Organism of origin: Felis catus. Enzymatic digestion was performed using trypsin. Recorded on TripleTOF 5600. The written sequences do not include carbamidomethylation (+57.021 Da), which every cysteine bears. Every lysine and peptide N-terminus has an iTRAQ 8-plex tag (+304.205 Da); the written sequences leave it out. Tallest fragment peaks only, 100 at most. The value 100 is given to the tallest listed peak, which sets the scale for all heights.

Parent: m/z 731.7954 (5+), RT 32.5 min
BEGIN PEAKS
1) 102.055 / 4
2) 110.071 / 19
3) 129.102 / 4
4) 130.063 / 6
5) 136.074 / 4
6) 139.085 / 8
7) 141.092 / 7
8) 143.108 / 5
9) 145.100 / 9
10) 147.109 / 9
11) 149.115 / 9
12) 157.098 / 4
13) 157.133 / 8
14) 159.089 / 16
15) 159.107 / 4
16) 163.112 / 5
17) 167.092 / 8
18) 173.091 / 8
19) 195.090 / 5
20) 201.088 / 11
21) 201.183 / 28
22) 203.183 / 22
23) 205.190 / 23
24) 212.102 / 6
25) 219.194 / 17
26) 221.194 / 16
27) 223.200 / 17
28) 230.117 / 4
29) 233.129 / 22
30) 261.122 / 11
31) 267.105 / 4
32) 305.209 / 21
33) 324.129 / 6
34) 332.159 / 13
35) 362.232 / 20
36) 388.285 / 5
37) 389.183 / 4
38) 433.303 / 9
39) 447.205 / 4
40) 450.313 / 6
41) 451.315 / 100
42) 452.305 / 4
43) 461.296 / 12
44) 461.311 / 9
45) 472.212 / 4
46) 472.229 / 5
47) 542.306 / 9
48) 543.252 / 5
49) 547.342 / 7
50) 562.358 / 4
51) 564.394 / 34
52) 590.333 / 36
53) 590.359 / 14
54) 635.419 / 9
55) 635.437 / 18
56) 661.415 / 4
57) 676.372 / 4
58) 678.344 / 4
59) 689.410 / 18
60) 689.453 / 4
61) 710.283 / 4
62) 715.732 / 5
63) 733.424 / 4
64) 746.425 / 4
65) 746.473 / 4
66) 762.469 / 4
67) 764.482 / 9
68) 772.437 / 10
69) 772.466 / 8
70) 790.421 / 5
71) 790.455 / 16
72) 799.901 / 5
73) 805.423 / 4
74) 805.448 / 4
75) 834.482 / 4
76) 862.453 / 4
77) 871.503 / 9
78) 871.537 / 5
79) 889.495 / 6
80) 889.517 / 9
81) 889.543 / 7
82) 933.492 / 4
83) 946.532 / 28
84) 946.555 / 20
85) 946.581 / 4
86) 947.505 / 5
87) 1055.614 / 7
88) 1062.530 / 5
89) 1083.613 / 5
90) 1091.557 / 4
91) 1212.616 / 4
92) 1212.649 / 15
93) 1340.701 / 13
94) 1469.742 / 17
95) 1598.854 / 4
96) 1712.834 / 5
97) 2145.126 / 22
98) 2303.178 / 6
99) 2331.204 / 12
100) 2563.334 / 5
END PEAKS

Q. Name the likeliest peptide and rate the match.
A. GVEVTVGHEQEEGGKWPYAGTAEAIK (almost certain)

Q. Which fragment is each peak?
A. {"451.32": "y1", "564.39": "y2", "635.44": "y3", "764.48": "y4", "362.23": "b1", "461.30": "b2", "590.33": "b3", "689.41": "b4", "790.46": "b5", "889.52": "b6", "946.56": "b7", "1083.61": "b8", "542.31": "b8++", "1212.65": "b9", "1340.70": "b10", "1469.74": "b11", "799.90": "b12++", "1712.83": "b14", "2145.13": "b15", "2331.20": "b16", "746.47": "y4-H2O", "772.44": "b5-H2O", "871.50": "b6-H2O", "433.30": "a2", "562.36": "a3", "661.42": "a4", "1055.61": "a8", "129.10": "internal VG-CO", "157.10": "internal VG", "173.09": "internal TA", "201.09": "internal AE", "233.13": "internal PY-CO", "261.12": "internal PY", "267.11": "internal HE", "324.13": "internal GHE", "332.16": "internal PYA", "389.18": "internal PYAG", "733.42": "internal GGKW", "102.06": "Imm-E", "110.07": "Imm-H", "136.07": "Imm-Y", "159.09": "Imm-W", "305.21": "tag ion"}

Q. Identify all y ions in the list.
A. y1, y2, y3 and y4.

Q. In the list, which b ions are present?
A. b1, b2, b3, b4, b5, b6, b7, b8, b9, b10, b11, b12, b14, b15 and b16.

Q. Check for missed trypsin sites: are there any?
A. The peptide has 1, after K15.